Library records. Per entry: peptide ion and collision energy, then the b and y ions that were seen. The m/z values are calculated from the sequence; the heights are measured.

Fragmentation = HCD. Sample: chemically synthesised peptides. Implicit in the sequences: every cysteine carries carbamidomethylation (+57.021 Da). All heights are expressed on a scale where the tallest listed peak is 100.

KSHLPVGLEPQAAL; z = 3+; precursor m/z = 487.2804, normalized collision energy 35
132.10 <99>[y1] 203.14 <51>[y2] 216.13 <2>[b2] 274.18 <3>[y3] 282.17 <2>[b5++] 331.70 <4>[b6++]
353.19 <9>[b3] 360.21 <11>[b7++] 416.76 <53>[b8++] 466.28 <54>[b4] 481.28 <100>[b9++] 499.29 <2>[y5]
529.80 <32>[b10++] 563.33 <3>[b5] 593.83 <20>[b11++] 629.35 <7>[b12++] 662.40 <13>[b6] 719.42 <15>[b7]
832.50 <27>[b8] 961.55 <90>[b9] 1058.60 <2>[b10] 1186.66 <2>[b11]

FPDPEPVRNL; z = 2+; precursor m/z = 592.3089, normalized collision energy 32
132.10 <1>[y1] 245.13 <7>[b2] 299.69 <4>[y5++] 360.16 <17>[b3] 402.25 <3>[y3] 412.73 <27>[y7++]
457.21 <1>[b4] 469.74 <1>[b8++] 470.25 <4>[y8++] 501.31 <1>[y4] 518.77 <11>[y9++] 526.76 <1>[b9++]
586.25 <2>[b5] 598.37 <55>[y5] 727.41 <8>[y6] 824.46 <100>[y7] 938.47 <1>[b8] 939.49 <18>[y8]
1036.54 <4>[y9]

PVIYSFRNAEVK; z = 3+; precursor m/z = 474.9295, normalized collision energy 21
147.11 <10>[y1] 197.13 <27>[b2] 246.18 <23>[y2] 475.76 <39>[y8++] 557.29 <20>[y9++] 589.30 <35>[b10++]
613.83 <100>[y10++] 663.36 <31>[y11++]